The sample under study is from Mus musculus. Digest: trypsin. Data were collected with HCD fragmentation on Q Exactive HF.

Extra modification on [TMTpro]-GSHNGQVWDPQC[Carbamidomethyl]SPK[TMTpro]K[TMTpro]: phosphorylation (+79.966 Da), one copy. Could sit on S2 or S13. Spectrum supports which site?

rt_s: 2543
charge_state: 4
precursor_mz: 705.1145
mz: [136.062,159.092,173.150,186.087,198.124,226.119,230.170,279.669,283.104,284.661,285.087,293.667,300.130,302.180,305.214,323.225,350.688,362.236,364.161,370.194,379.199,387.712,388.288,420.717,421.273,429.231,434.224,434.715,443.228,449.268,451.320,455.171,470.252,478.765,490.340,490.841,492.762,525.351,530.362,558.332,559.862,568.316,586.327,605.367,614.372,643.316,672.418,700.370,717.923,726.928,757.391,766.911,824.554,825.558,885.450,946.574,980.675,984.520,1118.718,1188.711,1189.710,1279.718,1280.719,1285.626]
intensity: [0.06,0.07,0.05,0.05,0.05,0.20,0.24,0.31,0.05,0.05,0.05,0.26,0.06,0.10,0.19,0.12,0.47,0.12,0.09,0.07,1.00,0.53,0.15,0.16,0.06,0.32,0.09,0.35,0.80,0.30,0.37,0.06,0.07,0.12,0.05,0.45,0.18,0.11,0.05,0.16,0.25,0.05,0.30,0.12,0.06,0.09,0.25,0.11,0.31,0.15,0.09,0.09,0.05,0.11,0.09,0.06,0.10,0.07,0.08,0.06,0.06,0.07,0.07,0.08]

The site is S13, that is, [TMTpro]-GSHNGQVWDPQC[Carbamidomethyl]S[Phospho]PK[TMTpro]K[TMTpro]. ion(s): b(4) 2+ at 350.688, b(5) 2+ at 379.199 and b(6) 2+ at 443.228 | fits: S13 | does not fit: S2.

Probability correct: 99%
Fragment ions: [(159.092, "immonium W"), (186.087, "int(GQ)"), (198.124, "int(PQ-CO)"), (226.119, "int(PQ)"), (284.661, "b(3)-H2O 2+"), (293.667, "b(3) 2+"), (300.130, "int(NGQ)"), (305.214, "tag ion"), (350.688, "b(4) 2+"), (362.236, "b(1)"), (370.194, "b(5)-H2O 2+"), (379.199, "b(5) 2+"), (421.273, "a(2)"), (434.224, "b(6)-H2O 2+"), (434.715, "b(6)-NH3 2+"), (443.228, "b(6) 2+"), (449.268, "b(2)"), (451.320, "y(1)"), (490.841, "y(3) 2+"), (492.762, "b(7) 2+"), (525.351, "y(4)-H3PO4 2+"), (530.362, "int(PK[TMTpro])"), (558.332, "a(3)"), (568.316, "b(3)-H2O"), (586.327, "b(3)"), (605.367, "y(5)-H3PO4 2+"), (643.316, "b(9) 2+"), (700.370, "b(4)"), (717.923, "y(7)-H3PO4 2+"), (757.391, "b(5)"), (766.911, "y(7) 2+"), (885.450, "b(6)"), (980.675, "y(3)"), (984.520, "b(7)"), (1285.626, "b(9)")]